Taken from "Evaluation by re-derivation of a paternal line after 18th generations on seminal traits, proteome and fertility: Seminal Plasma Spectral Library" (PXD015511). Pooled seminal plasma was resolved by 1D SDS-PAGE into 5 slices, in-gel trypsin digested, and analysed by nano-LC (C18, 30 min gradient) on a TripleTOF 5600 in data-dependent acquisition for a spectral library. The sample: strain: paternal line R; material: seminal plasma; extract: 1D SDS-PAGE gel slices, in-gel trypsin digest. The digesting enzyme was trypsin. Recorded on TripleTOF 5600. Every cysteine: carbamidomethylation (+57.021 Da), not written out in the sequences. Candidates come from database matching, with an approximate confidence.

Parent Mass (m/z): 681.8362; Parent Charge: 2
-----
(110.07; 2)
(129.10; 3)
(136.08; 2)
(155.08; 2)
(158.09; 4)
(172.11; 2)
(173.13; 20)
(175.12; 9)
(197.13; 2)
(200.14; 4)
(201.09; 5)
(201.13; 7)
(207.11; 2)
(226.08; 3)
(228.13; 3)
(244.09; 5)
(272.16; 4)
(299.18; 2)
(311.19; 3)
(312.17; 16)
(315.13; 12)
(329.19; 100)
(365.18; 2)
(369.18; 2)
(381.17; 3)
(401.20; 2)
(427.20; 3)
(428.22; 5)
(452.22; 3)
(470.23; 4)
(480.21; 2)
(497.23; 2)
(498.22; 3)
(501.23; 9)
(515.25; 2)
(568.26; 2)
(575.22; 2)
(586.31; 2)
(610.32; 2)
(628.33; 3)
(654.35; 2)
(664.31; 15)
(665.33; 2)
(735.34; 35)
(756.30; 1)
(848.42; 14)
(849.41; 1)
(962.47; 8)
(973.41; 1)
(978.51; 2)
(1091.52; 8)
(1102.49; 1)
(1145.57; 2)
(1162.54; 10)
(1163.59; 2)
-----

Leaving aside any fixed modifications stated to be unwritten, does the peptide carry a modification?
The answer is no.

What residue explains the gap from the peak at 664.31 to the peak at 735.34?
A residue mass of 71.04, that of alanine (A), matches the observed gap of 71.03.

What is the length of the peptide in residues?
Peptide length = 13 residues.

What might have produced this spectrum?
{"SIAENIAYGDPGR": "confident, 99%"}

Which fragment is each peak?
329.19 = y3+; 735.34 = y7+; 173.13 = a2+; 312.17 = y3-NH3+; 664.31 = y6+; 848.42 = y8+; 1162.54 = y11+; 501.23 = y5+; 175.12 = y1+; 1091.52 = y10+; 962.47 = y9+; 201.13 = b2+; 201.09 = internal-AE; 272.16 = b3+; 158.09 = y1-NH3+; 498.22 = b5-NH3+; 628.33 = b6+; 228.13 = internal-NI; 427.20 = y4-NH3+; 401.20 = b4+; 610.32 = b6-H2O+; 515.25 = b5+; 136.08 = imm(Y); 155.08 = internal-PG; 497.23 = b5-H2O+

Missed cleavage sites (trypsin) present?
Missed sites: 0.

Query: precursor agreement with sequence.
Referenced to the computed m/z of 681.8360, the error is +0.2 ppm.

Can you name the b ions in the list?
b2, b3, b4, b5 and b6.